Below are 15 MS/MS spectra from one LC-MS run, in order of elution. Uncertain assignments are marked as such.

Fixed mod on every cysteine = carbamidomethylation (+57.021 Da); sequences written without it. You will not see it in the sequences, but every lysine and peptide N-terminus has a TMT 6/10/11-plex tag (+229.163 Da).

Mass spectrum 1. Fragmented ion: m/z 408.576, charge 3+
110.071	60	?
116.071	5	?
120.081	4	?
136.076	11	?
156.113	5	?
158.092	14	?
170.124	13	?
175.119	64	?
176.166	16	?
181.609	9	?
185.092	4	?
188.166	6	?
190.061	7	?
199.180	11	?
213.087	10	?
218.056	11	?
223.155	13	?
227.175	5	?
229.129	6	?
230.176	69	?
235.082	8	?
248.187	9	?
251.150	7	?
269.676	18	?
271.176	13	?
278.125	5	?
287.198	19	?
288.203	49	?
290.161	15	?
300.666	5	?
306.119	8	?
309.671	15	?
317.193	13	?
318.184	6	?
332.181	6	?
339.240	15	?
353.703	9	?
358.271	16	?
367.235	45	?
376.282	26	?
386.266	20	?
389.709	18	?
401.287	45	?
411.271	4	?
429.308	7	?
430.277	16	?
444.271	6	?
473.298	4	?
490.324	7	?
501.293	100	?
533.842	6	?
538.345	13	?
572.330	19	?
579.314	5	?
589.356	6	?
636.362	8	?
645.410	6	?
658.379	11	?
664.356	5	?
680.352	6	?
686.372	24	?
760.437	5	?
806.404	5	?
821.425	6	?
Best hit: none found
Observed mass: 1222.706 Da

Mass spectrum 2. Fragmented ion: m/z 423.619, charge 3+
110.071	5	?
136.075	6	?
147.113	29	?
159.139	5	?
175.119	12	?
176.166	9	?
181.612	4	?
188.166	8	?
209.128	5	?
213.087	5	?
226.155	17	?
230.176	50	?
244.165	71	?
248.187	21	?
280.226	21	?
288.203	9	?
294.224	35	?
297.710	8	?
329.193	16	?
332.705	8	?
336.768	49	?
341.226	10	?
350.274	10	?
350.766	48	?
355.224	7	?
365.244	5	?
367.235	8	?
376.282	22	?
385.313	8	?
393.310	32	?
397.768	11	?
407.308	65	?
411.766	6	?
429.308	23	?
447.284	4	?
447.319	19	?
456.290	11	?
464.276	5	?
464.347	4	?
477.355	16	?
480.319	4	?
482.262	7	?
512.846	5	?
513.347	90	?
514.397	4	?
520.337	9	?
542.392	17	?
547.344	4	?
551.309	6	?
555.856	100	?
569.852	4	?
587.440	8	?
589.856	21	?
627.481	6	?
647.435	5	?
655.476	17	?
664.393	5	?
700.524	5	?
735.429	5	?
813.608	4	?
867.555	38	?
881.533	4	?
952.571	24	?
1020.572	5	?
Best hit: not identified
Observed mass: 1267.835 Da

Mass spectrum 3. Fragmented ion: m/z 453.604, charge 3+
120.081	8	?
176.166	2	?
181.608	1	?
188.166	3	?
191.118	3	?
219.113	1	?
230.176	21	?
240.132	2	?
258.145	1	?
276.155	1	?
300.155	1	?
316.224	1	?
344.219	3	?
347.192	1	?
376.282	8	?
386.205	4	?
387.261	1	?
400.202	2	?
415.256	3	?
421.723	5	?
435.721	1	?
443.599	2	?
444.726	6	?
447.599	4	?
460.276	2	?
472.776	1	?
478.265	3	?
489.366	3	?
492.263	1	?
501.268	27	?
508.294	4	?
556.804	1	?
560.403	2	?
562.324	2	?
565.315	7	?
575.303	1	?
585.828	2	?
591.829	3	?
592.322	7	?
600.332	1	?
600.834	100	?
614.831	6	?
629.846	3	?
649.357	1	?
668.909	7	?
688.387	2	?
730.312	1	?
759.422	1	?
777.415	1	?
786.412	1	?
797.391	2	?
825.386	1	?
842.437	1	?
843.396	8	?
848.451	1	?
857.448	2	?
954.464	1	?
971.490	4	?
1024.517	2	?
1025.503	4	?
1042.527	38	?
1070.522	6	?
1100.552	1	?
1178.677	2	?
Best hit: unidentified
Observed mass: 1357.790 Da

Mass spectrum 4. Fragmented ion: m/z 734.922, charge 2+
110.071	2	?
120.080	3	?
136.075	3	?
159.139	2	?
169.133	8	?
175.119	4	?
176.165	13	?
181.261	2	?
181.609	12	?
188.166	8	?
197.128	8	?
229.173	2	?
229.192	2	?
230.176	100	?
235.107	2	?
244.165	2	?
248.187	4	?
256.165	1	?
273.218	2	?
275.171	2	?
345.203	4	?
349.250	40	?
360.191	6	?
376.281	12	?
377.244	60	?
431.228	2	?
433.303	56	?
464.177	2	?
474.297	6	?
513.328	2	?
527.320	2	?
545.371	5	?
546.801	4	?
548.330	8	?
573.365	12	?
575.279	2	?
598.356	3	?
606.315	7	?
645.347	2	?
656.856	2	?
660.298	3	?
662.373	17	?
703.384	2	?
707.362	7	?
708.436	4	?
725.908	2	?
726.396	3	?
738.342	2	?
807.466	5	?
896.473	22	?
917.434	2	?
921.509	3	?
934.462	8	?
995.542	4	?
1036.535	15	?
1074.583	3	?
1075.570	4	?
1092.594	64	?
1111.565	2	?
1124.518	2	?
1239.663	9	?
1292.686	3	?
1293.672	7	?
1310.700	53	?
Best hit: unassigned
Observed mass: 1467.829 Da

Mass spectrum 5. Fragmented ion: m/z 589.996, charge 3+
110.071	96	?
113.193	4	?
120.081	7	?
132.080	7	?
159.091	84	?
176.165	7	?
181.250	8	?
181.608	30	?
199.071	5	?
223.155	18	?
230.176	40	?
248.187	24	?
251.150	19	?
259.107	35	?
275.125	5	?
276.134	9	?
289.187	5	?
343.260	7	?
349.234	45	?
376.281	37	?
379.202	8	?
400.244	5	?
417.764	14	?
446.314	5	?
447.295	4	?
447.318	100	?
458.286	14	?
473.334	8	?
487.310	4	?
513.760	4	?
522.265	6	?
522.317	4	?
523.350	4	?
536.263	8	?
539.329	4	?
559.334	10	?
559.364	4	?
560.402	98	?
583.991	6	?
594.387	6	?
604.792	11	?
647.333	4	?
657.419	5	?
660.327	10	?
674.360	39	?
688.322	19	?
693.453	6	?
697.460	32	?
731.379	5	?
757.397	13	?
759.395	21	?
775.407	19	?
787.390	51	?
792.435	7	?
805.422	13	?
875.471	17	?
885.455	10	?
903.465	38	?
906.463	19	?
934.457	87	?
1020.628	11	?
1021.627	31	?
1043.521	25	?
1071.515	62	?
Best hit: not identified
Observed mass: 1766.966 Da

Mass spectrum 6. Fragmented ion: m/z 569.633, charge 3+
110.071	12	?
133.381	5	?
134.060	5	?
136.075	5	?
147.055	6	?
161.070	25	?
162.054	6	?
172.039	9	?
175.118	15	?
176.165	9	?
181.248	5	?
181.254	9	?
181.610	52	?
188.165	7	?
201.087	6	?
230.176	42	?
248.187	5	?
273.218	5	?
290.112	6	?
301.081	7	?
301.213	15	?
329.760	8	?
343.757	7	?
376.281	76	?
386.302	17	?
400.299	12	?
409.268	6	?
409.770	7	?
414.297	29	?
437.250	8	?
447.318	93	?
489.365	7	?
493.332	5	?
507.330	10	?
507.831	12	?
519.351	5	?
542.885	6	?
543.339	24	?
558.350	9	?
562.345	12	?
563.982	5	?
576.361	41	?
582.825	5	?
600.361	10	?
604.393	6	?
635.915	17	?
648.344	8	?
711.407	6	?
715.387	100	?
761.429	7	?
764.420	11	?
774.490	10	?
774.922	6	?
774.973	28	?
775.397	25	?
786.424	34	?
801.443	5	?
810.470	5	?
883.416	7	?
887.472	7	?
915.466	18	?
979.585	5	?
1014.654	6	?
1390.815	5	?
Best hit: unknown
Observed mass: 1705.877 Da

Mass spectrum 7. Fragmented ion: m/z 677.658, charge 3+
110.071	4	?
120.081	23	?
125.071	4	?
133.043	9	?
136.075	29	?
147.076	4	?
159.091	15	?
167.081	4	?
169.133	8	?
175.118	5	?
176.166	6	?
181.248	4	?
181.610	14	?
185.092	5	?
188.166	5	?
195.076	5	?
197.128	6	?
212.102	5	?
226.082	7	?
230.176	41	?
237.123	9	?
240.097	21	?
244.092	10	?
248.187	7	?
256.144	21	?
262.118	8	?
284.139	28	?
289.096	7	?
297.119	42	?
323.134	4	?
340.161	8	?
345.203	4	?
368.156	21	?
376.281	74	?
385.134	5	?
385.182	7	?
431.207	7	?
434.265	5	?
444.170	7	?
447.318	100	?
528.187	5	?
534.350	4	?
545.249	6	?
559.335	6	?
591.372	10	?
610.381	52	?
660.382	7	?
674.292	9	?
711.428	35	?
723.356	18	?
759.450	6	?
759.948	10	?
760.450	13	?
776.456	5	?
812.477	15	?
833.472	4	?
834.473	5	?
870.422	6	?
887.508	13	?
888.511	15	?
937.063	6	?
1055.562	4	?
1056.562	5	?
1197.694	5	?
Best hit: none found
Observed mass: 2029.952 Da

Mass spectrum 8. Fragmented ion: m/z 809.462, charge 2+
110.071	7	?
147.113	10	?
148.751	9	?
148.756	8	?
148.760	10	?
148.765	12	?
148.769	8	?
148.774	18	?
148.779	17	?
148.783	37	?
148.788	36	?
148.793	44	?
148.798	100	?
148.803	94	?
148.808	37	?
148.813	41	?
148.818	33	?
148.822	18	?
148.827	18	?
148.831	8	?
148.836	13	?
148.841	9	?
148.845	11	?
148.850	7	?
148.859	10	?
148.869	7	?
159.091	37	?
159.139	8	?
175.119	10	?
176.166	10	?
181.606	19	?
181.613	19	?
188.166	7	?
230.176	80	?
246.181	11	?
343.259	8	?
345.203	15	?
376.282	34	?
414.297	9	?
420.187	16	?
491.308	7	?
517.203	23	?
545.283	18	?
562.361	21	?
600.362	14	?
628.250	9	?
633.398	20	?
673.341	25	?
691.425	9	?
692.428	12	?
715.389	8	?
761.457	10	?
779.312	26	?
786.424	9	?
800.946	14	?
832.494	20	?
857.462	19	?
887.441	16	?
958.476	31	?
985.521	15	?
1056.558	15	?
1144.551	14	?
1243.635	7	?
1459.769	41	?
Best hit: unidentified
Observed mass: 1616.909 Da

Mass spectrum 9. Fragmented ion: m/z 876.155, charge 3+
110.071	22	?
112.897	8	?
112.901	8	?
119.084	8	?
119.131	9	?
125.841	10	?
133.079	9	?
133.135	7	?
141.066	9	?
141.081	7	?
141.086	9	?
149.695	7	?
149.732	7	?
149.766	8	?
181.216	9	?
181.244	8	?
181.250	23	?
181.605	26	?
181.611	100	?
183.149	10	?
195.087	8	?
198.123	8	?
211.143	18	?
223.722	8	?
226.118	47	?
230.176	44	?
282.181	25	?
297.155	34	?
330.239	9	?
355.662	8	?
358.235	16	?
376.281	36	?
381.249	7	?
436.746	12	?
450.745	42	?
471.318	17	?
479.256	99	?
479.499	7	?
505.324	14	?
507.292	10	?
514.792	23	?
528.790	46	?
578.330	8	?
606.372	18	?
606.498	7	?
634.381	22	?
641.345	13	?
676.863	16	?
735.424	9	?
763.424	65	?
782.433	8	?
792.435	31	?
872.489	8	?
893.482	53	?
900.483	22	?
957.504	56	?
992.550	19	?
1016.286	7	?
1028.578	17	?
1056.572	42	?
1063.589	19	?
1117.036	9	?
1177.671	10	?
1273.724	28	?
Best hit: no peptide assigned
Observed mass: 2625.443 Da

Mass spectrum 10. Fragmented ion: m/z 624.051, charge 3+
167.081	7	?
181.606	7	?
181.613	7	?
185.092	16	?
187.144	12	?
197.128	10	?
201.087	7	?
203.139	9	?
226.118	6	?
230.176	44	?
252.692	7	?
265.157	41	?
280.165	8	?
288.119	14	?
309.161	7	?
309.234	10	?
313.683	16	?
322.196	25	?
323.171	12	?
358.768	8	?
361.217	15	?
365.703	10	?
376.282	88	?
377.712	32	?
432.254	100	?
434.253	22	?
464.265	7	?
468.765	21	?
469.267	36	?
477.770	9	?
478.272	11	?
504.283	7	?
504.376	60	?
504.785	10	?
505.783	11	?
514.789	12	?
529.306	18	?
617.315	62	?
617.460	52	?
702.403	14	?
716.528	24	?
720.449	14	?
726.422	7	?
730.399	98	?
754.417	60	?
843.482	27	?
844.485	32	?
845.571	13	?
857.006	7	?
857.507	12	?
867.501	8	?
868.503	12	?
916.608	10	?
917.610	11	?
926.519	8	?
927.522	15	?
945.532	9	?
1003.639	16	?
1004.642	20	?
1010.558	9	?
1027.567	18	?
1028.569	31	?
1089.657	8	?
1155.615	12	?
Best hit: not identified
Observed mass: 1869.131 Da

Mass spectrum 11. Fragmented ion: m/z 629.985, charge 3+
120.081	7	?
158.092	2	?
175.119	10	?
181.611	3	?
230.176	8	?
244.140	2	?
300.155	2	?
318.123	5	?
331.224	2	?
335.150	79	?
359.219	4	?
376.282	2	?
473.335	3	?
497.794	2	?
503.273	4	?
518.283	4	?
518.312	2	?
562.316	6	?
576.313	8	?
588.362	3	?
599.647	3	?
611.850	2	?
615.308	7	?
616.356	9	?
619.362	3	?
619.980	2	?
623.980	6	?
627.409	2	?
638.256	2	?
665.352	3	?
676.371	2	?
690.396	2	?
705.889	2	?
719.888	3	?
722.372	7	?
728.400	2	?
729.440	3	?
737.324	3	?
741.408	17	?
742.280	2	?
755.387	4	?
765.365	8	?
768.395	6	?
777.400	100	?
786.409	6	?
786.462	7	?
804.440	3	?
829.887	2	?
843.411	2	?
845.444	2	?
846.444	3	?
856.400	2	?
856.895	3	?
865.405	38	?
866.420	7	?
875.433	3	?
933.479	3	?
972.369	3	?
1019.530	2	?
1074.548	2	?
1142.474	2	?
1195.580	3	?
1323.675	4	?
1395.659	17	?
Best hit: unassigned
Observed mass: 1886.933 Da

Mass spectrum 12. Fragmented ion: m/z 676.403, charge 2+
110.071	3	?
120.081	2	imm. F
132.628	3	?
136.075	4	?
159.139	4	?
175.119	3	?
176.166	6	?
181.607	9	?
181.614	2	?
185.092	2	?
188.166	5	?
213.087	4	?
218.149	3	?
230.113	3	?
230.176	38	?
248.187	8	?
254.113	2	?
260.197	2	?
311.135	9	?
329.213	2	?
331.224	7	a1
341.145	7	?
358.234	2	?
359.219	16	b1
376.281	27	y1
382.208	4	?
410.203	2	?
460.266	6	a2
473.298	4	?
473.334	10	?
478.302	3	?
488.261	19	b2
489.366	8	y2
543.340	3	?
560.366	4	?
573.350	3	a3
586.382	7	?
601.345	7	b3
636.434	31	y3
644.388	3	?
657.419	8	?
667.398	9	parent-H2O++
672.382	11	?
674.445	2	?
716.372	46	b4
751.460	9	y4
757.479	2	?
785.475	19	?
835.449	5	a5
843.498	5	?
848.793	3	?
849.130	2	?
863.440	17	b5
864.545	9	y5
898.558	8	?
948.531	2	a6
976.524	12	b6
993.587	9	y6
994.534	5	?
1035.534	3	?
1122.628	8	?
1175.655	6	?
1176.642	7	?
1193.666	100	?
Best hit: EELDFLK
Posterior probability: 90%
Competing matches: nothing close
Calculated mass: 1350.7801 Da
Observed mass: 1350.791 Da

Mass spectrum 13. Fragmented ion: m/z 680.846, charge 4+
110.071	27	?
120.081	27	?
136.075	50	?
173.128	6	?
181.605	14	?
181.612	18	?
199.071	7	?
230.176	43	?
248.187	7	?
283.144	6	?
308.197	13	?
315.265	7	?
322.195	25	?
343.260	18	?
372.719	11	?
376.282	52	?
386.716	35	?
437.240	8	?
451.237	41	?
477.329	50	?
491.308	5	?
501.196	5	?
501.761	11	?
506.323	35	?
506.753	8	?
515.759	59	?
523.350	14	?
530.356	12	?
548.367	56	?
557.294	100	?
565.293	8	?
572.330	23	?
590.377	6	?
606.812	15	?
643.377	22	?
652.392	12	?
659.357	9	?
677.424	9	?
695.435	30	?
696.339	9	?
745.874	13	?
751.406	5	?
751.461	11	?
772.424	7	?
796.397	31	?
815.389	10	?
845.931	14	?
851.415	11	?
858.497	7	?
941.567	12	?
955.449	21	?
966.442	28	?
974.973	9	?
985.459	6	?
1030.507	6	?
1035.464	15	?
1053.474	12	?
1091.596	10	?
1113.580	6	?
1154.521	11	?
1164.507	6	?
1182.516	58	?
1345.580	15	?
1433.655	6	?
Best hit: no peptide assigned
Observed mass: 2719.355 Da

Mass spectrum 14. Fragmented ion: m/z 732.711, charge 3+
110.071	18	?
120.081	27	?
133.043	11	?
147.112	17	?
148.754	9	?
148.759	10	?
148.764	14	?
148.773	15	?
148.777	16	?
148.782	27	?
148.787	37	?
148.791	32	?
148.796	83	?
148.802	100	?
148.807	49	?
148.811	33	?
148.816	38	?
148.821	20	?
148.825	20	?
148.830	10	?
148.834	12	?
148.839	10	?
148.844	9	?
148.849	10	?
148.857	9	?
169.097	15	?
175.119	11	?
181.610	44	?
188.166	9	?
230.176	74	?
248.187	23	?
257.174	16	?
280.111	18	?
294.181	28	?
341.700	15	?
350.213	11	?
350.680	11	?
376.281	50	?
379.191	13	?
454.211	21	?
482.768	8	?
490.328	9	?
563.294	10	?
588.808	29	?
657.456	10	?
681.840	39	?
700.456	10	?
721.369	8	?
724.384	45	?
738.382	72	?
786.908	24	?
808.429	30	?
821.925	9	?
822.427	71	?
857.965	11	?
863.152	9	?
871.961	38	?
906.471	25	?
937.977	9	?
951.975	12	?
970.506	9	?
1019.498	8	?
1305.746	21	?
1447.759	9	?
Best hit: unassigned
Observed mass: 2195.111 Da

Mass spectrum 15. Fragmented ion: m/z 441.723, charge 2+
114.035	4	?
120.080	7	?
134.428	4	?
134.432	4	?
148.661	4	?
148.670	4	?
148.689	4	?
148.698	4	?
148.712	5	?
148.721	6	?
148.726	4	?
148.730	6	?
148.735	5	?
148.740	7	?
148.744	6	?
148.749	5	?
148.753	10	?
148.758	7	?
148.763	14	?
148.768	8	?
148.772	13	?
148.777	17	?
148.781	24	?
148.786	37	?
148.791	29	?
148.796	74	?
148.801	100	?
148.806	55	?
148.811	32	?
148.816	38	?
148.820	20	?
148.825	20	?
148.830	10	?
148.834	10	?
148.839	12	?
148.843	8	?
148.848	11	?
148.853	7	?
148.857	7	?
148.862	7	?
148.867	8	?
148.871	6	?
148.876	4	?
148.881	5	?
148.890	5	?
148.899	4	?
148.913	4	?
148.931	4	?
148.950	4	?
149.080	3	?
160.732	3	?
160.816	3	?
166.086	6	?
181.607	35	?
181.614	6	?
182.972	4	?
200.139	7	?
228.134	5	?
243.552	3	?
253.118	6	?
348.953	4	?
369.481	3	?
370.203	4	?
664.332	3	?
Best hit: none found
Observed mass: 881.431 Da

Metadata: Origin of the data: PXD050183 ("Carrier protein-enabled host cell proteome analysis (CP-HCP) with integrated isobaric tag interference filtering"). The sample material stems from Escherichia coli. The proteins were cleaved with trypsin. For these measurements the instrument was Orbitrap Fusion and fragmentation was done by HCD.